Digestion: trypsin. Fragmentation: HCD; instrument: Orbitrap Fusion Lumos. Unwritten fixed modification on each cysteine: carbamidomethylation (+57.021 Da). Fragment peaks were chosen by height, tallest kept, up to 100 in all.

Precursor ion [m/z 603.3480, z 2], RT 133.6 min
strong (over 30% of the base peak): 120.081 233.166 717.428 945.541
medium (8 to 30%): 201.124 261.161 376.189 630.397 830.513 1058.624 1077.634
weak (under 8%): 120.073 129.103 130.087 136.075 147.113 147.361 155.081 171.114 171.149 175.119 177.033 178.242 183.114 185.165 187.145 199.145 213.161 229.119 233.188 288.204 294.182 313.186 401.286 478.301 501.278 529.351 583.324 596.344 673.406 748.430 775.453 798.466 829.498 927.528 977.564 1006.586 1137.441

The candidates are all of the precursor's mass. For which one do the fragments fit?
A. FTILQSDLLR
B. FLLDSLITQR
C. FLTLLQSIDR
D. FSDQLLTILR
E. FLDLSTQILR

Option E, FLDLSTQILR. b and y ions that find a matching peak: 4 for A, 6 for B, 4 for C, 4 for D and 11 for E.

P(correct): 0.99
Assignments: y1 = 175.119 | y2 = 288.204 | y3 = 401.286 | y4 = 529.351 | y5 = 630.397 | y6 = 717.428 | y7 = 830.513 | y8 = 945.541 | y9 = 1058.624 | b2 = 261.161 | b3 = 376.189 | y8-H2O = 927.528 | a2 = 233.166 | int(LS-H2O) = 183.114 | int(LS) = 201.124 | int(LD) = 229.119 | imm F = 120.081